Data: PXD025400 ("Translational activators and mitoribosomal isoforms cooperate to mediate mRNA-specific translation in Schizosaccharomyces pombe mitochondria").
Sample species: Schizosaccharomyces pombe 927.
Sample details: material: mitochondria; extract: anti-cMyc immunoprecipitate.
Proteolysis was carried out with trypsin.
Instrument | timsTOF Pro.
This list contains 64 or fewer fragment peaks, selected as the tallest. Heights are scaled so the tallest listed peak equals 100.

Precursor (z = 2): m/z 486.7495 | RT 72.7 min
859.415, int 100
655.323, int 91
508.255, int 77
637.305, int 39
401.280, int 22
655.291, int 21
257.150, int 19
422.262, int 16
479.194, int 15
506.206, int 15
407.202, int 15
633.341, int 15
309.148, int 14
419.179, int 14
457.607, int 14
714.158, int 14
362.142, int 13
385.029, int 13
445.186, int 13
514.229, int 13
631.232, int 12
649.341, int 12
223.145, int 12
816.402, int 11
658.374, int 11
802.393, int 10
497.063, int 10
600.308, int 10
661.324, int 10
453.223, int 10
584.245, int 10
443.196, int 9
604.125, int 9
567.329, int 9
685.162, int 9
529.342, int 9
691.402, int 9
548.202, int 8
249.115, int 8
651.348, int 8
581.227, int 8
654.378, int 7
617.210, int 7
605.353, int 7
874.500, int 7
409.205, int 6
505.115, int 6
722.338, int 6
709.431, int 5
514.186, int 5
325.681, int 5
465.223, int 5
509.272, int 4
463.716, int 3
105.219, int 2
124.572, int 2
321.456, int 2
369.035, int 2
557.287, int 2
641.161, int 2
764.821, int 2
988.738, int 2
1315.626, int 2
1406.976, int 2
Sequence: LGFFTMTR
How sure: confident
Other contenders: none found
Molecular formula: C45H69N11O11S | Calculated mass: 971.4899 Da | Error: -5.6 ppm | Matched intensity: 33% | From protein: Subtilase-type proteinase psp3 (psp3, Q9UTS0) | Location: 181-188 | Species: Schizosaccharomyces pombe | Observed mass: 971.484 Da
Peak assignments:
508.26	y4
655.32	y5
802.39	y6
859.42	y7